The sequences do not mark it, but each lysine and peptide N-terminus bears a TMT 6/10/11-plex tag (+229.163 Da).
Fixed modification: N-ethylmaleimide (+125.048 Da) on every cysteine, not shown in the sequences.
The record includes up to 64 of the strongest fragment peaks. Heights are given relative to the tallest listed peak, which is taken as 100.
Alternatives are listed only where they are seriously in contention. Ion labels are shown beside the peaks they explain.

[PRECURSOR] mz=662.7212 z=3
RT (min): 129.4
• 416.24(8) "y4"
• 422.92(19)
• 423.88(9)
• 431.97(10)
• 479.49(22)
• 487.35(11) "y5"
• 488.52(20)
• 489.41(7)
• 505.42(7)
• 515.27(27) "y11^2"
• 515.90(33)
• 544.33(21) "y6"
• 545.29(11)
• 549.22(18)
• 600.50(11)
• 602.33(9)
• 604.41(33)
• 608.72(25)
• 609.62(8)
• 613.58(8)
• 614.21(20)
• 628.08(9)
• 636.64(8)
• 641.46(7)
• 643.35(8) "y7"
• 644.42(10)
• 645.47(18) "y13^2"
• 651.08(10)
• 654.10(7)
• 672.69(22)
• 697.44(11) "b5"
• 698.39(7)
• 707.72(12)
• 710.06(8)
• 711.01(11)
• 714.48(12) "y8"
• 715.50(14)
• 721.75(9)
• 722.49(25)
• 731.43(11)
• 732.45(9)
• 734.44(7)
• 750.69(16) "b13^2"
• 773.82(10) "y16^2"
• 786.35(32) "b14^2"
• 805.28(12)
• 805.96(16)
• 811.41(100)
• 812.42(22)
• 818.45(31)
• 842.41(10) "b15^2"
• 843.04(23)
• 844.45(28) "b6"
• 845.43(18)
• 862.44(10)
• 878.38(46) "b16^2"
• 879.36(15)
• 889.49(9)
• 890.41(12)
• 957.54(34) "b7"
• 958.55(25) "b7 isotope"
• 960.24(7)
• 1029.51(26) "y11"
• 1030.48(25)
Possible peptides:
  IPSGLFIPSMAVGAIAGR	99%
Modifications: only the fixed ones; Chemical formula: C88[13C]4H153N22[15N]O23S; Mass error: +4.2 ppm; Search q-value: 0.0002; Source protein: H(+)/Cl(-) exchange transporter 5 (Clcn5, Q9WVD4); Precursor neutral mass: 1985.142 Da

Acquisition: Taxon: Mus musculus. Protein digestion was performed with trypsin. Precursors were fragmented using CID; instrument: LTQ Orbitrap Velos. The fragment scans are low resolution (about ±0.5 m/z).